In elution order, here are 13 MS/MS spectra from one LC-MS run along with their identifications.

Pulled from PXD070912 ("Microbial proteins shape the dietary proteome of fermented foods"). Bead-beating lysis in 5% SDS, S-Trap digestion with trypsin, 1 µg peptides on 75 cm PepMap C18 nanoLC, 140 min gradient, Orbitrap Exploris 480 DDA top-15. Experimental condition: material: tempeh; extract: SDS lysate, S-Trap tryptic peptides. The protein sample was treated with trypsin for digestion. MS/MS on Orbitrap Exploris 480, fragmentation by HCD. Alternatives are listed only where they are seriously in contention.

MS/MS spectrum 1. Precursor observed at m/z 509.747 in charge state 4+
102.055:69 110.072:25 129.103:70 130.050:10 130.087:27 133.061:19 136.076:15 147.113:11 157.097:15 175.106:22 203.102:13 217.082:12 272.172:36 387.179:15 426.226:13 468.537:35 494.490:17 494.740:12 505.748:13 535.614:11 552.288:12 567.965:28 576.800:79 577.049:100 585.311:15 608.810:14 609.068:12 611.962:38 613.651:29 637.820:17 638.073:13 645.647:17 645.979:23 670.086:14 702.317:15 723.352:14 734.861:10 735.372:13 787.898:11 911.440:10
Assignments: 147.113 y1 +K; 911.440 y8; 723.352 y13^2+; 611.962 y16^3+ +MEK; 645.647 y17^3+ +T; 203.102 b2 +TT; 702.317 b12^2+; 468.537 b12^3+; 129.103 y1-H2O; 130.087 y1-NH3; 175.106 a2; 102.055 imm. E; 136.076 imm. Y; 645.979 y17^3+ isotope
Candidate sequences: {"TTMEKGGEYKDYSAEKAK": "90%"}
Modified residues: none | Explained intensity: 40% | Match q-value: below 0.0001 | Order taken from the database: M3-K5, G6-K10, D11-Y12, S13-A17

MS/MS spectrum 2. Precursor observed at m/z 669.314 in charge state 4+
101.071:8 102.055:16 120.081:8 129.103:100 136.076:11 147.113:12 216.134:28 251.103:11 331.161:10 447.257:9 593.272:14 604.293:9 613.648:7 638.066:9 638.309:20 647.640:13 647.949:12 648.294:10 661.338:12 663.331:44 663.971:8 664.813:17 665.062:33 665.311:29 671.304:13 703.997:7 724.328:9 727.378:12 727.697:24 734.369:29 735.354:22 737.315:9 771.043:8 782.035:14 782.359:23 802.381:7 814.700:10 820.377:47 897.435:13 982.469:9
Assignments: 147.113 y1 +K; 447.257 y4 +TAQ; 663.331 y6 +SE; 734.369 y7 +A; 897.435 y8 +Y; 703.997 y20^3+; 782.035 y22^3+ +YA; 820.377 y23^3+ +D; 216.134 b2 +SK; 331.161 b3 +D; 737.315 b7; 593.272 b17^3+; 671.304 b19^3+ +YA; 129.103 y1-H2O; 664.813 p-H2O^4+; 665.062 p-NH3^4+; 101.071 imm. Q; 102.055 imm. E; 136.076 imm. Y; 665.311 p-NH3^4+ isotope
Candidate sequences: {"SKDYAGDASHKSKEASDYASETAQK": "90%"}
Modified residues: none | Explained intensity: 66% | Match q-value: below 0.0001 | Order taken from the database: S1-K2, Y4-A5, G6-D7, A8-D17, S20-E21, T22-Q24

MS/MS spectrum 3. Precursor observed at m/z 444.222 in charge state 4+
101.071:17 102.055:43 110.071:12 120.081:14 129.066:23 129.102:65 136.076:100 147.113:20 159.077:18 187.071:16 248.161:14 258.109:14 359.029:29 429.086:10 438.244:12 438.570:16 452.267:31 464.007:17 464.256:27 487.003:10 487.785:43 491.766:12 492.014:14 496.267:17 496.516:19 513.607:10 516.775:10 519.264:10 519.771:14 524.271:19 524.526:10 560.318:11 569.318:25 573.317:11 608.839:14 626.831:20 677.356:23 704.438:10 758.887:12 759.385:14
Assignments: 147.113 y1 +K; 248.161 y2 +T; 704.438 y6; 452.267 y8^2+ +AQ; 487.785 y9^2+ +A; 569.318 y10^2+ +Y; 626.831 y11^2+ +D; 677.356 y12^2+ +T; 758.887 y13^2+ +Y; 129.066 b2 +AG; 258.109 b3 +E; 129.102 y1-H2O; 560.318 y10-H2O^2+; 101.071 a2; 159.077 internal-GE-CO; 187.071 internal-GE; 102.055 imm. E; 136.076 imm. Y; 759.385 y13^2+ isotope
Candidate sequences: {"AGEYTDYAAQKAKETK": "99%"}
Modified residues: none | Explained intensity: 63% | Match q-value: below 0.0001 | Order taken from the database: A1-G2, A9-Q10, K11-E14

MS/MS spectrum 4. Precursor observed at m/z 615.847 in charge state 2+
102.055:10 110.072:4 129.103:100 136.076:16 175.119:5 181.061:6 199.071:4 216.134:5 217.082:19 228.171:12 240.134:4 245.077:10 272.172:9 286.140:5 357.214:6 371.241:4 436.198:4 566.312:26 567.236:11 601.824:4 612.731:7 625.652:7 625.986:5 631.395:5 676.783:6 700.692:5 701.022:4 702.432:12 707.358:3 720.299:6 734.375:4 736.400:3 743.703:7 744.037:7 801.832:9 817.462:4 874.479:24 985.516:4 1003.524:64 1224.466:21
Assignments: 175.119 y1 +R; 272.172 y2 +P; 371.241 y3 +V; 631.395 y5 +FL; 702.432 y6 +A; 817.462 y7 +D; 874.479 y8 +G; 1003.524 y9 +E; 566.312 y10^2+ +K; 228.171 b2 +VK; 357.214 b3 +E; 985.516 y9-H2O; 102.055 imm. E
Candidate sequences: {"VKEGDAFLVPR": "99%"}
Modified residues: none | Explained intensity: 39% | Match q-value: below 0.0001 | Order taken from the database: F7-L8

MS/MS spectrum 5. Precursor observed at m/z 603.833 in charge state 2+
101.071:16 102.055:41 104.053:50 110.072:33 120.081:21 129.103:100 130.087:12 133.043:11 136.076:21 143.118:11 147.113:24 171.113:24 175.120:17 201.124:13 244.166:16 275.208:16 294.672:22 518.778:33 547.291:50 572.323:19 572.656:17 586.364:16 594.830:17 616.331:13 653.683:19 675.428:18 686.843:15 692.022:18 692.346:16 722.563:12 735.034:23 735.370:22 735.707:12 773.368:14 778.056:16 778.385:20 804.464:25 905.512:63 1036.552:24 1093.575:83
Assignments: 147.113 y1 +K; 275.208 y2 +K; 804.464 y6; 905.512 y7 +T; 1036.552 y8 +M; 518.778 y8^2+; 1093.575 y9 +G; 547.291 y9^2+; 171.113 b2 +IG; 129.103 y1-H2O; 130.087 y1-NH3; 143.118 a2; 594.830 p-H2O^2+; 102.055 imm. E; 104.053 imm. M
Candidate sequences: {"IGMTETWLKK": "99%"}
Modified residues: none | Explained intensity: 56% | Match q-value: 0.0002 | Order taken from the database: E5-L8

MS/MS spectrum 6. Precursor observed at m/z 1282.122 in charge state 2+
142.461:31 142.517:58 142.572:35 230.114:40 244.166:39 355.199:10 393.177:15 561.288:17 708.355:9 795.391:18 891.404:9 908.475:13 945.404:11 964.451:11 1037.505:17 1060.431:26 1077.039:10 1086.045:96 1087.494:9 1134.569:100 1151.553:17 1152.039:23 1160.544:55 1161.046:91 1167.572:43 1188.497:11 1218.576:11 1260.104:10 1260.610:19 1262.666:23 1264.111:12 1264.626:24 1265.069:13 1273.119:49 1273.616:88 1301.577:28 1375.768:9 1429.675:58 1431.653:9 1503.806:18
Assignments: 244.166 y2 +PK; 561.288 y5 +STE; 708.355 y6 +F; 795.391 y7 +S; 908.475 y8 +L; 1037.505 y9 +E; 1134.569 y10 +P; 1262.666 y11 +K; 1503.806 y13 +QL; 1086.045 y20^2+; 1167.572 y21^2+ +Y; 230.114 b2 +TQ; 393.177 b3 +Y; 945.404 b9; 1060.431 b10 +D; 1188.497 b11 +Q; 1301.577 b12 +L; 1429.675 b13 +K; 1160.544 b21^2+; 355.199 y3-H2O; 1077.039 y20-H2O^2+; 1087.494 b20-NH3^2+; 1152.039 b21-NH3^2+; 1273.119 p-H2O^2+; 1273.616 p-NH3^2+; 1161.046 b21^2+ isotope
Candidate sequences: {"TQYPSSGSHDQLKPELSFSTEPK": "99%"}
Modified residues: none | Explained intensity: 77% | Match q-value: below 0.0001 | Order taken from the database: T1-Q2, P4-H9, S19-E21, P22-K23

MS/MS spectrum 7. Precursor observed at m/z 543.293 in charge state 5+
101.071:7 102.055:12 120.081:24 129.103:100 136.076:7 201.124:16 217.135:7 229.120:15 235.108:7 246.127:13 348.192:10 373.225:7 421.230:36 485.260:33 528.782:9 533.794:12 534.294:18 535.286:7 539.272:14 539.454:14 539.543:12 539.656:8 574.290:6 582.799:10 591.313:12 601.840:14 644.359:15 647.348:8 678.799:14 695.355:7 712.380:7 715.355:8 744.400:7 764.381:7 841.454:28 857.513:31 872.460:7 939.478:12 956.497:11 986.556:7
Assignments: 647.348 y5; 744.400 y6 +P; 841.454 y7 +P; 421.230 y7^2+; 644.359 y11^2+; 534.294 b9^2+; 591.313 b10^2+ +N; 582.799 b10-NH3^2+; 101.071 a1; 348.192 internal-SFL; 102.055 imm. E; 120.081 imm. F
Candidate sequences: {"QQARQVKNNNPFSFLVPPKESQR": "90%"}
Modified residues: none | Explained intensity: 31% | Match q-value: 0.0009 | Order taken from the database: Q1-N9, P11-F12, S13-V16, K19-R23

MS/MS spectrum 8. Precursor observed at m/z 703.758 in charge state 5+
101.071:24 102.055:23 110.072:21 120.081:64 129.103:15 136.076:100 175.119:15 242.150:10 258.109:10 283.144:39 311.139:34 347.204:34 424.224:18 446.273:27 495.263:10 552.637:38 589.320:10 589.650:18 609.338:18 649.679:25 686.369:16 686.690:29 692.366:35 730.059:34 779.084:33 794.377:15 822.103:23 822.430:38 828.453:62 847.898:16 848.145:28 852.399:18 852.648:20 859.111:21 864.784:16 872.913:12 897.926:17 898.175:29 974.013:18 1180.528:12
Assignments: 175.119 y1 +R; 828.453 y15^2+; 552.637 y15^3+; 974.013 y17^2+ +YQ; 649.679 y17^3+; 692.366 y18^3+ +Q; 730.059 y19^3+ +L; 779.084 y20^3+ +F; 822.103 y21^3+ +E; 864.784 y22^3+ +Q; 311.139 b2 +FY; 424.224 b3 +L; 495.263 b4 +A; 794.377 b7 +GNQ; 1180.528 b10 +EQE; 283.144 a2; 242.150 internal-LQ; 258.109 internal-QE; 101.071 imm. Q; 102.055 imm. E; 120.081 imm. F; 136.076 imm. Y; 822.430 y21^3+ isotope
Candidate sequences: {"FYLAGNQEQEFLQYQPQKQQGGTQSQKGKR": "90%"}
Modified residues: none | Explained intensity: 67% | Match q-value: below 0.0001 | Order taken from the database: F1-Y2, G5-Q7, Y14-Q15, P16-K29

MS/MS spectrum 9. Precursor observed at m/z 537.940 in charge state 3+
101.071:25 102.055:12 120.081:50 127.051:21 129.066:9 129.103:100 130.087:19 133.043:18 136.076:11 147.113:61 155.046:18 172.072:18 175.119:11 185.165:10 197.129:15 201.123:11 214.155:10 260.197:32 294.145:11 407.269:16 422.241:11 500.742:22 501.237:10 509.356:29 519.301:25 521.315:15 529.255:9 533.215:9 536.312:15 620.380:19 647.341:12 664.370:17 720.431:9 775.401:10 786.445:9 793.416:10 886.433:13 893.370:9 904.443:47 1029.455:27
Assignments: 294.145 y2 +FQ; 422.241 y3 +K; 521.315 y4 +V; 620.380 y5 +V; 533.215 b5; 893.370 b8 +ISC[Carbamidomethyl]; 129.066 y1-H2O; 101.071 imm. Q; 120.081 imm. F; 133.043 imm. C(cam)
Candidate sequences: {"KSSDDISC[Carbamidomethyl]VVVKFQ": "90%"}
Modified residues: carbamidomethylation on C8 | Explained intensity: 22% | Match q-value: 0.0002 | Order taken from the database: K1-D5, I6-C8, F13-Q14

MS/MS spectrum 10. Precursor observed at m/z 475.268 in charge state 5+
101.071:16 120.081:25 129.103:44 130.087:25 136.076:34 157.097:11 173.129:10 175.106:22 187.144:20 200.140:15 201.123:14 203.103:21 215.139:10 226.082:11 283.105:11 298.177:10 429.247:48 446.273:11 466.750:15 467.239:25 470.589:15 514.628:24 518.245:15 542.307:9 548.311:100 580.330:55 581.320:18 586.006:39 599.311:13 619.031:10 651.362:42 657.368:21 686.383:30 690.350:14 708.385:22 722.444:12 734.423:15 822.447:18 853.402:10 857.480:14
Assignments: 446.273 y4; 857.480 y8; 429.247 y8^2+; 514.628 y14^3+; 548.311 y15^3+ +T; 586.006 y16^3+ +L; 619.031 y17^3+ +V; 657.368 y18^3+ +D; 686.383 y19^3+ +S; 203.103 b2 +TT; 518.245 b5 +LSD; 298.177 b3-H2O; 599.311 b6-H2O; 175.106 a2; 173.129 internal-LS-CO; 187.144 internal-TL-CO; 200.140 internal-AK; 201.123 internal-LS; 215.139 internal-TL
Candidate sequences: {"TTLSDVLTDAKEKLPADKAVTR": "90%"}
Modified residues: none | Explained intensity: 50% | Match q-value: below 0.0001 | Order taken from the database: D9-L14, P15-K18, A19-R22

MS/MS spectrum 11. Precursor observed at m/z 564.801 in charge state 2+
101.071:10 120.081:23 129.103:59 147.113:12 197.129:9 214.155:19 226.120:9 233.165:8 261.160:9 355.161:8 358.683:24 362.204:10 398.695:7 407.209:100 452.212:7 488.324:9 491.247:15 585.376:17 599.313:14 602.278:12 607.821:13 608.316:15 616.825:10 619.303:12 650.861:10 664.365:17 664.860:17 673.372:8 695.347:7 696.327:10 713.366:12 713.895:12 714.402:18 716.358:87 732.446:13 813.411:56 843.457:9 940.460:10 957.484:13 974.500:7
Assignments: 488.324 y4; 585.376 y5 +P; 714.402 y6 +E; 843.457 y7 +E
Candidate sequences: {"[Acetyl]-AATEEPILSR": "85%", "GLNEPIEVEK picked at isotope +1": "10%"}
Modified residues: acetylation on the N-terminus | Explained intensity: 7% | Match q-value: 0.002 | Order taken from the database: A1-T3, I7-R10
Likely interfering peptide: QIKNNNPFKFLVPPQESQK (4+), giving 147.113 y1; 362.204 y3; 491.247 y4; 619.303 y5; 716.358 y6; 813.411 y7

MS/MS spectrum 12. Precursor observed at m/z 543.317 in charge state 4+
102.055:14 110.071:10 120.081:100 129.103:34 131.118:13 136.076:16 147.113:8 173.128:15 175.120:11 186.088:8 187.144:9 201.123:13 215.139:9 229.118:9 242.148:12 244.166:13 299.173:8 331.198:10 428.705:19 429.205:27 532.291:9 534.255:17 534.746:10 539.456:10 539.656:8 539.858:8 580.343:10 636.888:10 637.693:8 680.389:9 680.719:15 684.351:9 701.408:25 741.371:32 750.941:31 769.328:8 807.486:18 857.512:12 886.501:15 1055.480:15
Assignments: 147.113 y1 +K; 580.343 y10^2+; 636.888 y11^2+ +I; 701.408 y12^2+ +E; 750.941 y13^2+ +V; 807.486 y14^2+ +I; 242.148 b2 +LQ; 129.103 y1-H2O; 201.123 y4-NH3^2+; 102.055 imm. E
Candidate sequences: {"LQESVIVEISKEQIRALSK": "90%"}
Modified residues: none | Explained intensity: 27% | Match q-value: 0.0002 | Order taken from the database: L1-Q2, E3-V5, S10-S18

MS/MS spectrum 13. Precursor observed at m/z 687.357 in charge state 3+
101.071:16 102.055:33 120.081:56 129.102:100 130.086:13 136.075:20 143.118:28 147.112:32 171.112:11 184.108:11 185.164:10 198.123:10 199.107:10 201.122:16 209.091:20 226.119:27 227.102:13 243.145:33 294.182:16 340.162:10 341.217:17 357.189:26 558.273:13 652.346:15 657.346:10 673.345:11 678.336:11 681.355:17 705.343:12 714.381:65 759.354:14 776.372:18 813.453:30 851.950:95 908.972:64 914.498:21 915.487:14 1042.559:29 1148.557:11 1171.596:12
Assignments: 147.112 y1 +K; 714.381 y6; 813.453 y7 +V; 914.498 y8 +T; 1042.559 y10 +GA; 1171.596 y11 +E; 171.112 b2 +AV; 558.273 b5 +C[Carbamidomethyl]NL; 705.343 b6 +F; 776.372 b7 +A; 129.102 y1-H2O; 130.086 y1-NH3; 759.354 b7-NH3; 143.118 a2; 681.355 p-H2O^3+; 102.055 imm. E; 120.081 imm. F; 136.075 imm. Y
Candidate sequences: {"AVC[Carbamidomethyl]NLFALEGATVGFTYVK": "99%"}
Modified residues: carbamidomethylation on C3 | Explained intensity: 53% | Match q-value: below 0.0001 | Order taken from the database: A1-V2, C3-L5, G10-A11, G14-V18